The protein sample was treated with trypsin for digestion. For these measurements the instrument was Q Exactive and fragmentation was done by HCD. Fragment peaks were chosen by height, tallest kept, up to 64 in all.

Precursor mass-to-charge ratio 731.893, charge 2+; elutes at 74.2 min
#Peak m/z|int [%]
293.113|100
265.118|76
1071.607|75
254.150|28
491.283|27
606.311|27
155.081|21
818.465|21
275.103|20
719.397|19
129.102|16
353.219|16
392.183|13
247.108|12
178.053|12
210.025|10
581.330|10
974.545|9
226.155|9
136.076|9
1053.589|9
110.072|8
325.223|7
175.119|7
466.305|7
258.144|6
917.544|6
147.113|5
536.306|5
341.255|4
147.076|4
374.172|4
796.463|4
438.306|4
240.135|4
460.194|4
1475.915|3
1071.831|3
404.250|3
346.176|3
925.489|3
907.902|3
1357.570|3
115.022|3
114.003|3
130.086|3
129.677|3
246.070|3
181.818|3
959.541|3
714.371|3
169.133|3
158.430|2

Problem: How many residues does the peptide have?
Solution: 13 residues.

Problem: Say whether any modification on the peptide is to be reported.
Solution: Yes. Reportable: deamidation on N9.

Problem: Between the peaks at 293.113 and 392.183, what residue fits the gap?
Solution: A residue mass of 99.068, that of valine (V), matches the observed gap of 99.070.

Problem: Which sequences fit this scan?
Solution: EYVPGVVLN(deam)SKEK, 99%

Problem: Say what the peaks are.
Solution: 147.11 y1 | 404.25 y3 | 491.28 y4 | 606.31 y5 | 719.40 y6 | 818.47 y7 | 974.55 y9 | 1071.61 y10 | 536.31 y10++ | 293.11 b2 | 392.18 b3 | 129.10 y1-H2O | 130.09 y1-NH3 | 258.14 y2-H2O | 1053.59 y10-H2O | 275.10 b2-H2O | 374.17 b3-H2O | 265.12 a2 | 155.08 int. PG | 254.15 int. VPG | 353.22 int. VPGV | 466.31 int. PGVVL | 581.33 int. PGVVLN(deam) | 136.08 imm. Y

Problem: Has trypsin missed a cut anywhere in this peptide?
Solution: The enzyme failed to cut after K11, giving a count of 1.

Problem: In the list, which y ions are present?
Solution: y1, y3, y4, y5, y6, y7, y9 and y10.